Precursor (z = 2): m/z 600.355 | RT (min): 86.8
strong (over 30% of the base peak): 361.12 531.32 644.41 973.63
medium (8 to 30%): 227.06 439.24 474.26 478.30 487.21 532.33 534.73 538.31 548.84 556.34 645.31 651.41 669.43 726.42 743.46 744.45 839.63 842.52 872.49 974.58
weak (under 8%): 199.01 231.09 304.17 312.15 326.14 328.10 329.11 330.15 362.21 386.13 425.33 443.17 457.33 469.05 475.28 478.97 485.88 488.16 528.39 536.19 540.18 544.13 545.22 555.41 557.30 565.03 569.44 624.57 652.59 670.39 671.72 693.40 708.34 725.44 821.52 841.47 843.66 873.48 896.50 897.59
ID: LLTEVLGIGER - 99%
Modified residues: none
Theoretical neutral mass: 1198.6921 Da
Share of listed intensity explained: 77%
Bond coverage: 8 of 10
Observed mass: 1198.695 Da
Order taken from the database: E10-R11
Ion assignments:
ion	m/z
b2	227.06
y2	304.17
y3	361.12
y3 isotope	362.21
b4-H2O	439.24
y4	474.26
y4 isotope	475.28
y9-H2O 2+	478.30
y9 2+	487.21
a5	528.39
y5	531.32
y5 isotope	532.33
b5-H2O	538.31
b5	556.34
b5 isotope	557.30
y6	644.41
y6 isotope	645.31
b6-H2O	651.41
b6-H2O isotope	652.59
b6	669.43
b6 isotope	670.39
b7-H2O	708.34
y7-H2O	725.44
b7	726.42
y7	743.46
y7 isotope	744.45
b8-H2O	821.52
b8	839.63
y8	872.49
y8 isotope	873.48
b9	896.50
y9	973.63
y9 isotope	974.58

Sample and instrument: Species in the dataset: Triticum aestivum and [Pennisetum] glaucum subsp. monodii. Experimental condition: extract: total protein, SDS-PAGE pre-fractionated, in-gel tryptic digest. Digestion protease: trypsin. Instrument: LTQ Orbitrap Elite (fragmentation by CID). Fragment masses are of low resolution, good to about 0.5 m/z.